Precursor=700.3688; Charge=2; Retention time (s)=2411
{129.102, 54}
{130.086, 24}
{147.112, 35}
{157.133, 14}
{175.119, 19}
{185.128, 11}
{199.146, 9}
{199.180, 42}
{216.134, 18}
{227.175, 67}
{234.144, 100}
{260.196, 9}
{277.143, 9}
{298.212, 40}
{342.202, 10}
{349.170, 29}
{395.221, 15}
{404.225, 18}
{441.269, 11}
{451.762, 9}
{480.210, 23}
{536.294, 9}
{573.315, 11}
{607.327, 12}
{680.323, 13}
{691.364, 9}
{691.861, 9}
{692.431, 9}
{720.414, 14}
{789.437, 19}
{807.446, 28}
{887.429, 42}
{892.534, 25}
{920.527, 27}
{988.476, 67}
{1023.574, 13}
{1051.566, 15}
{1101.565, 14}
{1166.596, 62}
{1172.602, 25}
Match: HRLEAISIMDSK
P(correct): 0.99
Formula: C59H102N18O19S
Theoretical neutral mass: 1398.7289 Da
Mass error: -4.2 ppm
Intensity explained: 62%
Bonds covered: 8 of 11
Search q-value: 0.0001
Taxon: Mus musculus
Order not shown by the fragments: H1-E4
Peak assignments:
y1-H2O 129.102
y1-NH3 130.086
y1 147.112
internal AI-CO 157.133
internal AI 185.128
y2-H2O 216.134
y2 234.144
b2-NH3 277.143
y3 349.170
b7-H2O 2+ 395.221
b7 2+ 404.225
b8-H2O 2+ 451.762
y4 480.210
b4 536.294
b5 607.327
y6 680.323
prec-H2O 2+ 691.364
prec-NH3 2+ 691.861
b6 720.414
b7-H2O 789.437
b7 807.446
a8 892.534
b8 920.527
a9 1023.574
b9 1051.566
b10 1166.596
Likely also present: LLAITGEQAQQAR (2+), giving y1 175.119, b2 227.175, b3 298.212, y8 887.429, y9 988.476, y10 1101.565, y11 1172.602

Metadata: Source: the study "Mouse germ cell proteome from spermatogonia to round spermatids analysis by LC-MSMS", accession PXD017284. Derived from Mus musculus. Experimental condition: material: male germ cells; fraction: fraction 3. enzyme=trypsin. Mass spectrometer: Q Exactive HF. Fragmentation method: HCD.